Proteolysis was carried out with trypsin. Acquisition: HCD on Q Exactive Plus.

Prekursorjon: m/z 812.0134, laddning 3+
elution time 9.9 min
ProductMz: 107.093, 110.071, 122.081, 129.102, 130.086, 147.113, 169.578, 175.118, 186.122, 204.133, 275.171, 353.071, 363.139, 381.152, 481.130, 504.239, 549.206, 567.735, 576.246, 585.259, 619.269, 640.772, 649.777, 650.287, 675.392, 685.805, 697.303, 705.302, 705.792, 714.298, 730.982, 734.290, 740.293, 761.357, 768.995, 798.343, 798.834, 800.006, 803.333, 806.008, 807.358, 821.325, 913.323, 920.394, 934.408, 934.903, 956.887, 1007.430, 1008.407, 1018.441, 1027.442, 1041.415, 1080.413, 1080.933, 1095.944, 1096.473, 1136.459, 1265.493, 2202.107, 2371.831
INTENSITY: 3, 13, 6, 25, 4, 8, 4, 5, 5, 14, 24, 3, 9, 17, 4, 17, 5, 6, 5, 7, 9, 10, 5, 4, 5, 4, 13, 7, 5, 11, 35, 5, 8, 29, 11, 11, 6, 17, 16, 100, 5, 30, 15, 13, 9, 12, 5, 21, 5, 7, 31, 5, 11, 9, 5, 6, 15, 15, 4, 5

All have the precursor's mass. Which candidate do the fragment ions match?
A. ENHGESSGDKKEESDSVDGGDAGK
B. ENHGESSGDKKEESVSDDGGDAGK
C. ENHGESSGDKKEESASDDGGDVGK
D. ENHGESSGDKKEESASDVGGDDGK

Answer: B, ENHGESSGDKKEESVSDDGGDAGK.

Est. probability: 0.99
Peaks accounted for:
- immonium H, 110.071
- y(1)-H2O, 129.102
- y(1)-NH3, 130.086
- y(1), 147.113
- y(2)-H2O, 186.122
- y(2), 204.133
- y(3), 275.171
- b(3)-H2O, 363.139
- b(3), 381.152
- y(6), 504.239
- b(5)-H2O, 549.206
- b(11)-H2O^2+, 576.246
- b(11)^2+, 585.259
- y(7), 619.269
- b(12)-H2O^2+, 640.772
- b(12)^2+, 649.777
- y(14)^2+, 697.303
- b(13)-H2O^2+, 705.302
- b(13)-NH3^2+, 705.792
- b(13)^2+, 714.298
- y(22)^3+, 730.982
- y(8), 734.290
- y(15)^2+, 761.357
- y(23)^3+, 768.995
- b(15)-H2O^2+, 798.343
- b(15)-NH3^2+, 798.834
- precursor-H2O^3+, 806.008
- b(15)^2+, 807.358
- y(9), 821.325
- b(9), 913.323
- y(10), 920.394
- y(19)^2+, 934.408
- y(19)^2+ isotope, 934.903
- b(18)-H2O^2+, 956.887
- y(11), 1007.430
- y(21)-H2O^2+, 1018.441
- y(21)^2+, 1027.442
- b(10), 1041.415
- b(21)^2+, 1080.413
- y(12), 1136.459
- y(13), 1265.493